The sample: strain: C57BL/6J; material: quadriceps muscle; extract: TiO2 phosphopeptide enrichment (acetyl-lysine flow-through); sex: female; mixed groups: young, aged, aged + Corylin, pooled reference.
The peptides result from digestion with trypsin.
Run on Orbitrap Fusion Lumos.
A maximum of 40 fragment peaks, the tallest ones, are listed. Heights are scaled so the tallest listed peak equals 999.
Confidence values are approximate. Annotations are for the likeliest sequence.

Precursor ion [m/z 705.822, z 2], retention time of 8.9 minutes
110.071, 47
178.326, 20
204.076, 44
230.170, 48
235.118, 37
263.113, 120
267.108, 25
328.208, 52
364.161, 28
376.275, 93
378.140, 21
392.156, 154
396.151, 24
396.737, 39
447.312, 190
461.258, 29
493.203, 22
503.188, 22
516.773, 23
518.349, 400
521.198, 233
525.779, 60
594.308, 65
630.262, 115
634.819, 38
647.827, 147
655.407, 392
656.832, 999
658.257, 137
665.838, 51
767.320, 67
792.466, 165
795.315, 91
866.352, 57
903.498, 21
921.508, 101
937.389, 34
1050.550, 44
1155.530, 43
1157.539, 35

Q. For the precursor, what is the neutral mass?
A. (m/z − 1.00728) × 2 = 1409.629 Da.

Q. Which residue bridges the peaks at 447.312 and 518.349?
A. With a residue mass of 71.037, alanine (A) matches the gap of 71.037.

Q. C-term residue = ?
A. Lysine (K)

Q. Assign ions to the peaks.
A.
ion	m/z
y1 +K(+229.16)	376.275
y2 +A	447.312
y3 +A	518.349
y4 +H	655.407
y4^2+	328.208
y5 +H	792.466
y5^2+	396.737
y6 +E	921.508
y6^2+	461.258
y7 +E	1050.550
y7^2+	525.779
y8^2+ +H	594.308
y6-18	903.498
y7-18^2+	516.773
b2-98	263.113
b3-98	392.156
b4-98	521.198
b5-98	658.257
b6-98	795.315
b7-98	866.352
b8-98	937.389
precursor-98^2+	656.832
int. HE	267.108
int. HEE-18	378.140
int. HEE	396.151
imm(H)	110.071
whole tag	230.170

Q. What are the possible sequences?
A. (+42.01)-T(+79.97)HEEHHAAK(+229.16), 99%

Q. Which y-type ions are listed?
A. y1, y2, y3, y4, y5, y6, y7 and y8.

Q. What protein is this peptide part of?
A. ATP-dependent 6-phosphofructokinase, muscle type (Pfkm, P47857), residues 2 to 10.